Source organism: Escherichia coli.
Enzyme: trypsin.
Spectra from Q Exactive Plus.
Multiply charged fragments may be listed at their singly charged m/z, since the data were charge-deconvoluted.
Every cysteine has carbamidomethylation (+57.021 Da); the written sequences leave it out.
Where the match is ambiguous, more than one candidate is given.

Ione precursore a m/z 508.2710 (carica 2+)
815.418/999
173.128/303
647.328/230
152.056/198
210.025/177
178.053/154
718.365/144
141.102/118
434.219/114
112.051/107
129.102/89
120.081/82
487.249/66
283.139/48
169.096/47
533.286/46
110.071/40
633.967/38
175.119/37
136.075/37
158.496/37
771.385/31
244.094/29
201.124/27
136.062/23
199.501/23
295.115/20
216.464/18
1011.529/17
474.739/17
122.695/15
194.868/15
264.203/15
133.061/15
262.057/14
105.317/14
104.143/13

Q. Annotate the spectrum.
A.
y1 +R: 175.12
y3 +VC: 434.22
y4 +V: 533.29
y5 +N: 647.33
y6 +A: 718.37
y7 +P: 815.42
b2 +SL: 201.12
a2: 173.13
int PA-CO: 141.10
int PA: 169.10
int PAN: 283.14

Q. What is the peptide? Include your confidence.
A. SLPANVVCR
Conf.: 99%
Runners-up: none

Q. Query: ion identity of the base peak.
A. m/z 815.418 is labelled y7, which refers to the last 7 residues (PANVVCR), charge 1+.

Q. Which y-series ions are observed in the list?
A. y1, y3, y4, y5, y6 and y7.

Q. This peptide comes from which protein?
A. Putative colanic acid biosynthesis acetyltransferase WcaF (wcaF, P0ACD2), residues 160 to 168.